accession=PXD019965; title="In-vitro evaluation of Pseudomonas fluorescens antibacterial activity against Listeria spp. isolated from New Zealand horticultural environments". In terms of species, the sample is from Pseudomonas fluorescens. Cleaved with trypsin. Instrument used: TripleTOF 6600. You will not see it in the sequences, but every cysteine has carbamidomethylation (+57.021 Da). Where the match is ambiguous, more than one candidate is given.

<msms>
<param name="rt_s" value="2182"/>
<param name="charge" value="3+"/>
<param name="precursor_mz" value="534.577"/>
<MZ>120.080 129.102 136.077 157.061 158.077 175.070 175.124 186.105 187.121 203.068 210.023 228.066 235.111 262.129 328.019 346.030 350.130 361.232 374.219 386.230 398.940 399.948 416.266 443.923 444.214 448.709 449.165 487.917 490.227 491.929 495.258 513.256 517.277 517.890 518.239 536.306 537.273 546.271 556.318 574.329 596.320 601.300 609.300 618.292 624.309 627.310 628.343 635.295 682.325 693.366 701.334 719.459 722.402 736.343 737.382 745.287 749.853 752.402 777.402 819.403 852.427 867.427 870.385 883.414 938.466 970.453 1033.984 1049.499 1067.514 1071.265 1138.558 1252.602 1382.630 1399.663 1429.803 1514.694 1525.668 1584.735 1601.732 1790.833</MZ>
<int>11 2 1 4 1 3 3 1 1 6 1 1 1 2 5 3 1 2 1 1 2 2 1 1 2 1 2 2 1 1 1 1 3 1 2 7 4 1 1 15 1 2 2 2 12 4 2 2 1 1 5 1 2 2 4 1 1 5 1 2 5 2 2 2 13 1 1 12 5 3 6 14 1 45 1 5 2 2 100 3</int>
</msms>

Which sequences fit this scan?
SDFNAEGEKSYQAR - very high, 99%

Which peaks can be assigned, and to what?
374.219 [y3] | 537.273 [y4] | 624.309 [y5] | 752.402 [y6] | 938.466 [y8] | 1067.514 [y9] | 1138.558 [y10] | 1252.602 [y11] | 1399.663 [y12] | 1514.694 [y13] | 203.068 [b2] | 350.130 [b3] | 1049.499 [y9-H2O] | 618.292 [y11-NH3²⁺] | 1382.630 [y12-NH3] | 175.070 [a2] | 1601.732 [precursor] | 444.214 [internal EGEK] | 120.080 [Imm-F] | 136.077 [Imm-Y]

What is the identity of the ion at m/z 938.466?
The peak at m/z 938.466 belongs to y8, i.e. the last 8 residues (GEKSYQAR), charge 1+.

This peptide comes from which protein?
Porin (DL347_15535, A0A7Z6QRB6), residues 329 to 342 (shared; other genes: 7).